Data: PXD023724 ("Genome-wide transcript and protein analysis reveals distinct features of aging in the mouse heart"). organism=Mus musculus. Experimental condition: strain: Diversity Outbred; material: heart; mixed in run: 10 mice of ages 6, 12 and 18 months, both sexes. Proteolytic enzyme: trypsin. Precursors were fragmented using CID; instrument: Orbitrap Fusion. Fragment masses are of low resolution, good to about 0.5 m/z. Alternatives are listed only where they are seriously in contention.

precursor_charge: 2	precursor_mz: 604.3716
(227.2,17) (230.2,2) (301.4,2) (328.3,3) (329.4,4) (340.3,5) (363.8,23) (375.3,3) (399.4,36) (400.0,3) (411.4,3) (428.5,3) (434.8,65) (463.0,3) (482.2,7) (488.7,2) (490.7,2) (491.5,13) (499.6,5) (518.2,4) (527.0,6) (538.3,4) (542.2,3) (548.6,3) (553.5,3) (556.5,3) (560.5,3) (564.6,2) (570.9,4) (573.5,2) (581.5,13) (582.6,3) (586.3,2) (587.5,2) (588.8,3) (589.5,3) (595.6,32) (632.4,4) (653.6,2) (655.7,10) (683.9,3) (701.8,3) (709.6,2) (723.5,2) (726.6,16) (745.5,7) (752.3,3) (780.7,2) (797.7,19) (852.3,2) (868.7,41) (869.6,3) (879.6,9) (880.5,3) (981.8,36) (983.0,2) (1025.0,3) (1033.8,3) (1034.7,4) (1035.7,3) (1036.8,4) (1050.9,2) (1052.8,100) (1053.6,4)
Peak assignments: 227.2 = y2 +AH | 340.3 = y3 +L | 411.4 = y4 +A | 553.5 = y6 +AA | 879.6 = y10 | 329.4 = b1 +[TMT6plex]-V | 428.5 = b2 +V | 499.6 = b3 +A | 556.5 = b4 +G | 655.7 = b5 +V | 726.6 = b6 +A | 797.7 = b7 +A | 868.7 = b8 +A | 981.8 = b9 +L | 1052.8 = b10 +A | 1034.7 = b10-H2O | 301.4 = a1 | 595.6 = p-H2O++ | 869.6 = b8 13C | 880.5 = y10 13C | 1035.7 = b10-H2O 13C | 1053.6 = b10 13C
Candidate sequences:
* [TMT6plex]-VVAGVAAALAH	99%
Modified residues: a TMT 6/10/11-plex tag on the N-terminus
Formula: C52[13C]4H95N14[15N]O14
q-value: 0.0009
Observed mass: 1206.729 Da
Residues the ladder does not order: none